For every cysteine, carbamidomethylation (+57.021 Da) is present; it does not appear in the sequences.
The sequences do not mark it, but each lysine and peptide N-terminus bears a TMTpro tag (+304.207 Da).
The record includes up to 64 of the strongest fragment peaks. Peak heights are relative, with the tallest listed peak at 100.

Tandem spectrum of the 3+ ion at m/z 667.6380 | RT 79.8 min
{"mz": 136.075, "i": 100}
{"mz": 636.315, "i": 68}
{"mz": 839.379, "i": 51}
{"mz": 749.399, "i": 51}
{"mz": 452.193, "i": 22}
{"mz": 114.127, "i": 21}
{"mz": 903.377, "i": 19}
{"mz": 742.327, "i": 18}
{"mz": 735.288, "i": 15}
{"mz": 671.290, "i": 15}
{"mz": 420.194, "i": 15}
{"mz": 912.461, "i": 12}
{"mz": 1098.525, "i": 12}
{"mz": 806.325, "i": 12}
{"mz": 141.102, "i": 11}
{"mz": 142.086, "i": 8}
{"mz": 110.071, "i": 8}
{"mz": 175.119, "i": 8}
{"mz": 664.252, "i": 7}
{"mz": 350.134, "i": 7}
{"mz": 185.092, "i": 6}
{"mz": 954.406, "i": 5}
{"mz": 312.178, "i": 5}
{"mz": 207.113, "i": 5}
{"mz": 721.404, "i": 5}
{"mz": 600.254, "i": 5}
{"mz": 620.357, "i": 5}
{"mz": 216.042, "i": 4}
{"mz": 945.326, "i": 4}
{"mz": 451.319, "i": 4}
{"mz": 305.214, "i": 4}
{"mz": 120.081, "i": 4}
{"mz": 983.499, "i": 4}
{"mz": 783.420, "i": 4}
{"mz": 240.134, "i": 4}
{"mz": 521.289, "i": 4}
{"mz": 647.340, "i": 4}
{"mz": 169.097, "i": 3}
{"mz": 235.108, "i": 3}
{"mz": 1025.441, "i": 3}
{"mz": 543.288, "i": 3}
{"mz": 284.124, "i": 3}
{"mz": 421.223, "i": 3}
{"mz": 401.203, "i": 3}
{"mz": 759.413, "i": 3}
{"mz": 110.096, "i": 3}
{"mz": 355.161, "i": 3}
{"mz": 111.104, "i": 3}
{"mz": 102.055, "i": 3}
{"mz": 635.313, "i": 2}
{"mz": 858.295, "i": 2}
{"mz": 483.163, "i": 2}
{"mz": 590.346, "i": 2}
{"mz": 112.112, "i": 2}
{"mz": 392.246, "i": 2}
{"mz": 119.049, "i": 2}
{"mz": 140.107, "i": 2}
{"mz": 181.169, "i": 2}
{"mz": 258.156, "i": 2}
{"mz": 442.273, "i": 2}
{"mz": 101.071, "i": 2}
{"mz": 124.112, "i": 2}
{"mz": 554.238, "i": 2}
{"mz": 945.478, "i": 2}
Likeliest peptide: SEDIYADPAAY[Phospho]VM[Oxidation]R
ID confidence: secure
Elemental formula: C78[13C]7H131N18[15N]2O31PS; Theoretical neutral mass: 1999.8923 Da; Intensity explained: 82%; Neutral mass: 1999.892 Da
What each peak is:
mz,ion
102.055,imm E
136.075,imm Y
141.102,internal PA-CO
169.097,internal PA
175.119,y1
207.113,internal YA-CO
216.042,imm Y(ph)
235.108,internal YA
240.134,internal PAA
258.156,y2-CH4SO
284.124,internal ADP
305.214,cleaved tag
350.134,internal YAD
355.161,internal ADPA
392.246,b1
420.194,y7-CH4SO++
421.223,y3
452.193,y7++
483.163,internal PAAY[Phospho]
521.289,b2
600.254,y4-CH4SO
636.315,b3
664.252,y4
671.290,y5-CH4SO
721.404,a4
735.288,y5
742.327,y6-CH4SO
749.399,b4
806.325,y6
839.379,y7-CH4SO
903.377,y7
912.461,b5
954.406,y8-CH4SO
983.499,b6
1025.441,y9-CH4SO
1098.525,b7

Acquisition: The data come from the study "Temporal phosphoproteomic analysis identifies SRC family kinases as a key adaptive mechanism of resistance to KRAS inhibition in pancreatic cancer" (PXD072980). Sampled organism(s): Homo sapiens. The sample: strain: Panc 04.03; material: pancreatic cancer cells. The peptides result from digestion with trypsin. How were the spectra acquired? On Orbitrap Exploris 480, using HCD.